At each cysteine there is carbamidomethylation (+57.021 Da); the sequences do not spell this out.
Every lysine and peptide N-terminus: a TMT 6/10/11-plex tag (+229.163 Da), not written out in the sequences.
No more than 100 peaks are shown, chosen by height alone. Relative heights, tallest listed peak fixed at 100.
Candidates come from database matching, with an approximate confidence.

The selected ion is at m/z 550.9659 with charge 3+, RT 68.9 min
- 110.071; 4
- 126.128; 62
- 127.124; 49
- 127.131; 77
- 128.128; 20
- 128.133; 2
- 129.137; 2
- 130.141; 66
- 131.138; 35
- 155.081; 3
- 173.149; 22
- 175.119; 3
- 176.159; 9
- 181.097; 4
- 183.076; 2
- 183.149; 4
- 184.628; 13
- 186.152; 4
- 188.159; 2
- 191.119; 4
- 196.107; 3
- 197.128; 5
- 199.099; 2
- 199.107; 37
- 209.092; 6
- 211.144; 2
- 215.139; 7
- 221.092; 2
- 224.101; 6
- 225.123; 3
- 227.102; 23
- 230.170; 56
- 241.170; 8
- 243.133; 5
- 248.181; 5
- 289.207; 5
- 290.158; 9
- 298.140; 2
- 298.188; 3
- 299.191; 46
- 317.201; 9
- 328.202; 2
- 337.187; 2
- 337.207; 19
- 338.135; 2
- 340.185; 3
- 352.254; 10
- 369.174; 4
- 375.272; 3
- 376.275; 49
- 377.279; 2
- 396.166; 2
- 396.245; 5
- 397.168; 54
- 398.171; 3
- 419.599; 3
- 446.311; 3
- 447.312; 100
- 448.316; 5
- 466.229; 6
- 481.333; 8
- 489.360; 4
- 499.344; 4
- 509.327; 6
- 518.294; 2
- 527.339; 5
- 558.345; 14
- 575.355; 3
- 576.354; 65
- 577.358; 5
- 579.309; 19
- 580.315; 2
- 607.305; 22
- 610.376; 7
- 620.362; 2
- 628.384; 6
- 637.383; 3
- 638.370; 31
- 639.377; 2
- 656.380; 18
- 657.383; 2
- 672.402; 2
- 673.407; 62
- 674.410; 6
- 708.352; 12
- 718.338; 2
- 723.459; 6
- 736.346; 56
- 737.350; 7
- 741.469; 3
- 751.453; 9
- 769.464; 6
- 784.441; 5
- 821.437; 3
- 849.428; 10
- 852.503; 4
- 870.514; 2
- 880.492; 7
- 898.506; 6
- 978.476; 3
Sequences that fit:
* S[Phospho]PLELEPEAK, probability 0.99
Mods: phosphorylation on S1
Calculated mass: 1649.8683 Da
Mass error: +4.6 ppm
Matched intensity: 80%
Bond coverage: 8 of 9
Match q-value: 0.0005
Species: Homo sapiens
Explained peaks: y2 = 447.312, tag reporter = 127.131, tag reporter = 130.141, y3 = 576.354, tag reporter = 126.128, y4 = 673.407, b4 = 736.346, intact tag = 230.170, b1 = 397.168, y1 = 376.275, tag reporter = 127.124, internal-EP-CO = 199.107, tag reporter = 131.138, b4-H3PO4 = 638.370, internal-EP = 227.102, b3 = 607.305, tag reporter = 128.128, a3 = 579.309, y4²⁺ = 337.207, y4-NH3 = 656.380, y3-H2O = 558.345, a4 = 708.352, b5 = 849.428, b5-H3PO4 = 751.453, b4 13C = 737.350, internal-LE-CO = 215.139, b6-H3PO4 = 880.492, y6-NH3 = 898.506, a2 = 466.229, b3-H3PO4 = 509.327, y4 13C = 674.410, internal-EP-H2O = 209.092, internal-LE = 243.133, y2 13C = 448.316, y5-H2O = 784.441, y3 13C = 577.358, b2-H3PO4 = 396.245, internal-PL-CO = 183.149, a1 = 369.174, b6 = 978.476, a5 = 821.437, internal-PLE = 340.185, internal-LE-H2O = 225.123, b1 13C = 398.171, y4-H2O²⁺ = 328.202, b4-H3PO4 13C = 639.377, internal-PL = 211.144, internal-PEA = 298.140, y1 13C = 377.279, tag reporter = 129.137, y4-NH3 13C = 657.383, tag reporter = 128.133, b4-H2O = 718.338, a3 13C = 580.315

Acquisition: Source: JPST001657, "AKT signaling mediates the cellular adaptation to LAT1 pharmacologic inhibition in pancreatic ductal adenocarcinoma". Biological source: Homo sapiens. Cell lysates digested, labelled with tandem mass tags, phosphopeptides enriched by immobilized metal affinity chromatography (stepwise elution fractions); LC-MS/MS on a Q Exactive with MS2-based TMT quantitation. The peptides come from proteins digested with trypsin. The instrument was Q Exactive.